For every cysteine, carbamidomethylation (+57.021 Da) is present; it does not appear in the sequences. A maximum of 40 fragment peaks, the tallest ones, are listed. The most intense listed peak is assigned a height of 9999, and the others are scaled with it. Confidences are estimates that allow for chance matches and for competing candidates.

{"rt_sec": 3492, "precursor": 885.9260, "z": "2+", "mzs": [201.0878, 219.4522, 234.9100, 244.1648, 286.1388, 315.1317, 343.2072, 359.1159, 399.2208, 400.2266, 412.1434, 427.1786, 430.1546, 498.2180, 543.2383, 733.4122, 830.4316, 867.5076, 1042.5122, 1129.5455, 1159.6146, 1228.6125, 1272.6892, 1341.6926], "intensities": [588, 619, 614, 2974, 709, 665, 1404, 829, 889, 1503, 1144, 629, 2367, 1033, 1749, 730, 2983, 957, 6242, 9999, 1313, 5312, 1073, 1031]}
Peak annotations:
| m/z | ion |
|---|---|
| 201.0878 | internal EA |
| 343.2072 | y3 |
| 359.1159 | b4 |
| 412.1434 | b5-H2O |
| 430.1546 | b5 |
| 543.2383 | b6 |
| 830.4316 | y8 |
| 1042.5122 | y10 |
| 1129.5455 | y11 |
| 1228.6125 | y12 |
| 1341.6926 | y13 |
Candidates, best first:
#1 DGGEALVSPDGTVTEAPR	90%
PTMs: none | Calculated mass: 1769.8432 Da | Bonds covered: 7 of 17 | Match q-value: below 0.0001 | Measured neutral mass: 1769.837 Da | Stretches of unproven order: D1-E4, P9-D10, G11-E15, A16-R18

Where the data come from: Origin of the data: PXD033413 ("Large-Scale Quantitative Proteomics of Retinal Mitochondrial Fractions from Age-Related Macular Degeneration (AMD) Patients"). Sampled organism(s): Homo sapiens. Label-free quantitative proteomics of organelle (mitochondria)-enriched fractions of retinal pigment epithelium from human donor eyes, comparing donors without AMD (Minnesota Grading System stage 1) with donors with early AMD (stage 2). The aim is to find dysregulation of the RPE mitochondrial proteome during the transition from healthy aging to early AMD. Sample conditions: material: retinal pigment epithelium, organelle-enriched fraction; clinical group: no AMD (Minnesota Grading System stage 1). Protease: trypsin. What were the spectra measured on? Orbitrap Fusion Lumos.